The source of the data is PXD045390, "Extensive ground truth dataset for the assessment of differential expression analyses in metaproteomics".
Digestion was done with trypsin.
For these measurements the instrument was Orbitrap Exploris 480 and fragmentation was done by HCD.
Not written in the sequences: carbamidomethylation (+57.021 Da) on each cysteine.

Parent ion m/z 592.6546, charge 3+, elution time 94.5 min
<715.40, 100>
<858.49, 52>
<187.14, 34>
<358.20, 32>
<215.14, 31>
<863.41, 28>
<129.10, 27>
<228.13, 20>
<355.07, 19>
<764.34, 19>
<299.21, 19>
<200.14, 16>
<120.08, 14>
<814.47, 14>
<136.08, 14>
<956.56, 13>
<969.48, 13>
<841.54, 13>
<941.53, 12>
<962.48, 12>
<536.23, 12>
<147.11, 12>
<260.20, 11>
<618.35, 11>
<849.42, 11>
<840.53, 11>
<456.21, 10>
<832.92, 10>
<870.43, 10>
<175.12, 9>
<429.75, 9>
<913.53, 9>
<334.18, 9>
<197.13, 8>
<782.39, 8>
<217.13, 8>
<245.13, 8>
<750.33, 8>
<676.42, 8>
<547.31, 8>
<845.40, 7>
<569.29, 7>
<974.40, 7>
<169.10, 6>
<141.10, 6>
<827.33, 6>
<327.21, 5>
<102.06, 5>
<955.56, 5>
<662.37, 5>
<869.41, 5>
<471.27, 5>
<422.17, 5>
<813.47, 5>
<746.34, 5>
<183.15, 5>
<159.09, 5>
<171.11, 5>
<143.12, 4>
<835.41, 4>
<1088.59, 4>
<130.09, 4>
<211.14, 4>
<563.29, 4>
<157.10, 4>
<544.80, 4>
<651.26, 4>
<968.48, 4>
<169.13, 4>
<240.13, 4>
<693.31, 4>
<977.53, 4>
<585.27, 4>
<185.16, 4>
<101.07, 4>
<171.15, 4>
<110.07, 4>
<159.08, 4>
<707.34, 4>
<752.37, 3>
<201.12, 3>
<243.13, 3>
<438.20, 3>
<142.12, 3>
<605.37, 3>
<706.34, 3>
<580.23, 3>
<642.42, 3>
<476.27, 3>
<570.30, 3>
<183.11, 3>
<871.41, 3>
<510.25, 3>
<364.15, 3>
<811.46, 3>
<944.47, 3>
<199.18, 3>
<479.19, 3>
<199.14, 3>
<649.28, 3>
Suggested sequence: LTGEYEAVVVPAASEIK (very strong)
Theoretical neutral mass: 1774.9353 Da | Intensity explained: 46% | Backbone bonds with an ion: 11 of 16 | Observed mass: 1774.942 Da | Order not fixed by the main ion series: L1-T2, G3-E6, S14-E15
Interpreted peaks: y7 at 715.40 | a2 at 187.14 | y7^2 at 358.20 | b2 at 215.14 | b8 at 863.41 | y1-H2O at 129.10 | b7 at 764.34 | y8 at 814.47 | immonium Y at 136.08 | b9 at 962.48 | y1 at 147.11 | y2 at 260.20 | y6 at 618.35 | internal-PAASE at 456.21 | y9 at 913.53 | b2-H2O at 197.13 | y5 at 547.31 | b8-H2O at 845.40 | internal-PAASEI at 569.29 | immonium E at 102.06 | b7-H2O at 746.34 | a8 at 835.41 | y1-NH3 at 130.09 | internal-PAA at 240.13 | b6 at 693.31 | y4 at 476.27 | internal-YEA at 364.15 | b9-H2O at 944.47